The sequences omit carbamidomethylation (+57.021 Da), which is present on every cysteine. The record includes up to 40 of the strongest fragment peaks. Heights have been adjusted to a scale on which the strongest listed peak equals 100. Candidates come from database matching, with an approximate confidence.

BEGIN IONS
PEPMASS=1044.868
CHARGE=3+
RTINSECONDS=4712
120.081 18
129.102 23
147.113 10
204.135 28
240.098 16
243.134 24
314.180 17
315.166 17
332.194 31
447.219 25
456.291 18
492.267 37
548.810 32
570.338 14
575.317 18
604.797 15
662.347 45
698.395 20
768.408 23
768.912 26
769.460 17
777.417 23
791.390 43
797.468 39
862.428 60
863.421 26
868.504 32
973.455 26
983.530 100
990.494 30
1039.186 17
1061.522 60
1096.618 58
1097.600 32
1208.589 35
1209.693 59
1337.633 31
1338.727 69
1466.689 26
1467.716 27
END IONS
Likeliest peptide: SRVLNQVADLLEQSLEEFAQAESKDQGK
Posterior probability: 99%
Mods: none | Explained intensity: 91% | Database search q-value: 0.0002 | From protein: 2-aminomuconic semialdehyde dehydrogenase (ALDH8A1, Q9H2A2) | Residues: 70-97 | Taxon: Homo sapiens | Neutral mass: 3131.582 Da | Order taken from the database: S1-L4, Q13-S14
Fragment matches: 120.081 = immonium F, 129.102 = y1-H2O, 147.113 = y1, 204.135 = y2, 243.134 = LE internal, 314.180 = y3-H2O, 315.166 = y3-NH3, 332.194 = y3, 447.219 = y4, 456.291 = b4, 492.267 = b9²⁺, 548.810 = b10²⁺, 570.338 = b5, 575.317 = y5, 604.797 = y11²⁺, 662.347 = y6, 698.395 = b6, 768.408 = b14-H2O²⁺, 768.912 = b14-NH3²⁺, 777.417 = b14²⁺, 791.390 = y7, 797.468 = b7, 862.428 = y8, 868.504 = b8, 973.455 = y9-NH3, 983.530 = b9, 990.494 = y9, 1039.186 = precursor-NH3³⁺, 1061.522 = y10, 1096.618 = b10, 1208.589 = y11, 1209.693 = b11, 1337.633 = y12, 1338.727 = b12, 1466.689 = y13

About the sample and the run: The sample was obtained from Homo sapiens. Experimental condition: run type: fraction series; material: kidney cortex biopsy, pooled; fraction: gel slice 13. Proteins were cut into peptides with trypsin. For these measurements the instrument was Q Exactive HF.